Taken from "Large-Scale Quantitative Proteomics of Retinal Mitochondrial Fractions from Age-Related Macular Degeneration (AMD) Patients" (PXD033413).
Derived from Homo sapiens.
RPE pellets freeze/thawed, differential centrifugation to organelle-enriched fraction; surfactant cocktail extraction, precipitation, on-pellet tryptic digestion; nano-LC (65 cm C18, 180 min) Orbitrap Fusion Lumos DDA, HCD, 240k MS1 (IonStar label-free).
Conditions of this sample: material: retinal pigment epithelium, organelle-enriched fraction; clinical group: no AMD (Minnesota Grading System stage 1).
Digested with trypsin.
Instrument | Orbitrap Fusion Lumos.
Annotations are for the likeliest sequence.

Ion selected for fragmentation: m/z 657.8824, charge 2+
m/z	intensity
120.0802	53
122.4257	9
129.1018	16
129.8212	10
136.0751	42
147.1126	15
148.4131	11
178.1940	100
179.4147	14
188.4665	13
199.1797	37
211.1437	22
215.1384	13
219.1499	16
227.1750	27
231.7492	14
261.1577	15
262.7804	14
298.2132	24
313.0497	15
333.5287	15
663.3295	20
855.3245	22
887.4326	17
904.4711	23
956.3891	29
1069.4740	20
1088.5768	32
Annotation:
* 147.1126 = y1 +K
* 663.3295 = y5
* 904.4711 = y7 +QL
* 227.1750 = b2 +IL
* 298.2132 = b3 +A
* 129.1018 = y1-H2O
* 887.4326 = y7-NH3
* 199.1797 = a2
What it could be:
  ILALQLC[+57.0215]GWIK 99%
Chemical formula: C62H103N15O14S
Calculated monoisotopic mass: 1313.7530 Da
Protein match: GATOR2 complex protein MIOS (MIOS, Q9NXC5)
Residues: 491-501
Protein's organism: Homo sapiens
Measured neutral mass: 1313.750 Da
Order not fixed by the main ion series: Q5-L6, C7-I10